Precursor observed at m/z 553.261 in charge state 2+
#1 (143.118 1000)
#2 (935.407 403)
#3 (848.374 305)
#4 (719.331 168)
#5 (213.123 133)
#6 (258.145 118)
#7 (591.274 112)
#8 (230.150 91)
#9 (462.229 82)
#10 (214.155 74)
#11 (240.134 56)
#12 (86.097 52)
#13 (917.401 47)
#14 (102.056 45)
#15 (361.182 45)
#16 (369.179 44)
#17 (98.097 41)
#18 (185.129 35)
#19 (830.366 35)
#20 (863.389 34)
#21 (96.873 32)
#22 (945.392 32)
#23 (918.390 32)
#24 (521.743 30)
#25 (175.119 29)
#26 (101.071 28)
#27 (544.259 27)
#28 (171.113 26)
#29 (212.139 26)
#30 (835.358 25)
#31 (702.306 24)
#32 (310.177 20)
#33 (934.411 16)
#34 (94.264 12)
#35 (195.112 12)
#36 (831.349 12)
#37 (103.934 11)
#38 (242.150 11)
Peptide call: (cam)-LSEQETGER (leaning, 65%)
Observed mass: 1104.507 Da
Peak labels: 86.10 immonium L/I | 101.07 immonium Q | 102.06 immonium E | 143.12 a1 | 171.11 b1 | 175.12 y1 | 230.15 a2 | 240.13 b2-H2O | 258.15 b2 | 361.18 y3 | 369.18 b3-H2O | 462.23 y4 | 544.26 precursor-H2O(2+) | 591.27 y5 | 702.31 y6-NH3 | 719.33 y6 | 830.37 y7-H2O | 831.35 y7-NH3 | 848.37 y7 | 917.40 y8-H2O | 935.41 y8

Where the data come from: The sample: organism: Synechococcus; treatment: cyanophage infection. Protease for the digest: trypsin. The measurements used Q Exactive as the mass spectrometer and HCD for fragmentation.